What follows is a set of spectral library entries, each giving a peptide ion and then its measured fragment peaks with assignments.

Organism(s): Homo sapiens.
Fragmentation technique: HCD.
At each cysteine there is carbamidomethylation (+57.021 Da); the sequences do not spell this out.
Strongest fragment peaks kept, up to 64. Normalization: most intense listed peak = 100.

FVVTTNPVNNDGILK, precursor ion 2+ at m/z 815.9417
969.531:100 (y9)
247.143:43 (b2)
120.080:31 (F immonium)
219.148:27 (a2)
1083.571:24 (y10)
1285.666:21 (y12)
136.075:21
1184.625:20 (y11)
355.068:20
692.871:18 (y13^2)
643.336:14 (y12^2)
447.257:13 (b4)
773.410:11 (y7)
346.211:11 (b3)
201.122:11 (internal VT)
530.294:10 (b5-H2O)
430.300:9 (y4)
807.431:9 (precursor-NH3^2)
1384.721:9
129.102:6 (y1-H2O)
147.112:5 (y1)
512.285:5
299.060:5
662.345:5 (b6)
872.480:4 (y8)
201.087:4
228.134:4
258.144:4
1094.473:4
693.314:4
138.054:4
485.269:4 (y9^2)
659.368:4 (y6)
173.128:4 (internal VT-CO)
1054.464:3
260.196:3 (y2)
429.248:3 (b4-H2O)
431.228:3
768.212:3
643.251:3
728.201:3
214.579:3
187.143:3
296.417:3
322.641:3
478.652:3
604.761:3
130.086:3 (y1-NH3)
762.546:3
548.305:3 (b5)
213.122:3
203.101:3 (internal TT)
187.107:3
143.117:3
277.075:2
108.277:2
147.064:2
131.001:2
Match confidence: 0.99

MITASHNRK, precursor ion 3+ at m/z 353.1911
143.118:100
407.221:90 (y7^2)
217.138:67 (a2)
641.350:55 (y5)
712.387:40 (y6)
463.763:38 (y8^2)
167.118:35
417.258:33 (y3)
172.116:32
356.697:31 (y6^2)
321.179:31 (y5^2)
129.103:31 (y1-H2O)
554.317:29 (y4)
813.436:29 (y7)
583.326:26
145.098:24 (internal TA-CO)
171.113:24
277.662:20 (y4^2)
505.280:18
513.253:17
504.775:17
173.093:16 (internal TA)
398.215:16 (y7-H2O^2)
389.219:15
110.072:14 (H immonium)
685.337:13
496.768:13
412.899:12
496.267:12
582.821:12
468.756:12
337.190:11
289.162:10
195.114:10
584.291:10
370.212:9
519.278:9
129.066:9
197.129:9 (internal IT-H2O)
183.114:9
1008.543:9
618.844:9
187.145:9 (internal IT-CO)
343.174:8
504.273:8
426.219:8
412.214:8
215.139:7 (internal IT)
400.228:7 (y3-NH3)
495.767:7
554.804:6
383.210:6
228.134:6
268.166:6
303.215:6 (y2)
299.172:6
136.076:6
565.304:6
624.329:6 (y5-NH3)
455.257:6
510.272:5
303.659:5
284.009:5
347.692:5 (y6-H2O^2)
Match confidence: 0.99

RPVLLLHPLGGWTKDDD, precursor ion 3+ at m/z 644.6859
829.543:100 (b7)
692.484:95 (b6)
1032.528:62
110.072:61 (H immonium)
258.125:46
415.275:45 (b7^2)
832.411:41
552.256:40 (y10^2)
1103.503:39 (y10)
893.364:39 (y8)
187.087:35
183.150:32 (internal PL-CO)
230.129:32
130.066:29
129.103:28
719.327:26
1016.538:23
801.548:22 (a7)
931.480:22
239.082:19
664.489:17 (a6)
1006.454:17 (y9)
579.401:15 (b5)
492.196:15 (y4)
600.674:15
132.081:14
341.161:13
136.076:13
359.173:13
562.331:13
593.244:12 (y5)
915.488:12
520.344:12 (b9^2)
147.113:12
211.145:12 (internal PL)
656.407:12
561.998:11
600.345:11
159.092:11 (W immonium)
496.995:10
489.235:10
816.414:10
326.172:10
712.425:10 (b13-H2O^2 isotope)
711.926:10 (b13-H2O^2)
231.062:9 (y2-H2O)
506.347:9
485.737:9
440.231:9
401.279:8
1142.582:8
577.367:8 (b11^2)
550.327:8
721.432:7
760.325:7
230.151:7 (internal TK)
618.278:7
315.041:7
970.459:7
703.321:7
471.987:7
1014.523:7
120.081:6
526.290:6
Match confidence: 0.99

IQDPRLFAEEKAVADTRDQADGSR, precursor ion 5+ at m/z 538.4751
583.798:100
503.240:98 (y9^2)
584.048:96
681.325:65 (y13^2)
645.807:43 (y12^2)
596.273:38 (y11^2)
357.177:28 (b3)
644.820:23
843.435:22
644.568:22
244.093:21 (internal QD)
664.358:20 (b11^2)
714.396:19 (internal PRLFAE)
640.314:19
319.173:16 (y3)
521.789:15
242.150:12 (b2)
640.563:12
560.754:10 (y10^2)
512.783:10
745.372:8 (y14^2)
240.134:8
579.546:6
1086.525:6
740.912:6
497.251:6 (y14^3)
778.394:5 (y21^3 isotope)
225.124:5 (b2-NH3)
215.140:5
486.269:5
340.151:5 (b3-NH3)
540.264:5 (y15^3)
579.295:5
534.263:5
971.537:5
571.323:5
227.067:5
860.463:5
612.554:5
815.443:4
687.306:4
692.306:4
640.070:4
557.323:4
585.353:4 (internal PRLFA)
683.309:4
1043.474:4
672.333:4
785.905:4
514.314:4 (internal PRLF)
1069.501:3
298.177:3
633.302:3 (y6)
809.898:3 (y15^2)
778.062:3 (y21^3)
748.323:3 (y7)
740.399:3 (b13-H2O^2)
612.807:3
634.334:3
211.145:3
599.289:3
777.387:3
484.944:3
958.470:3
Match confidence: 0.99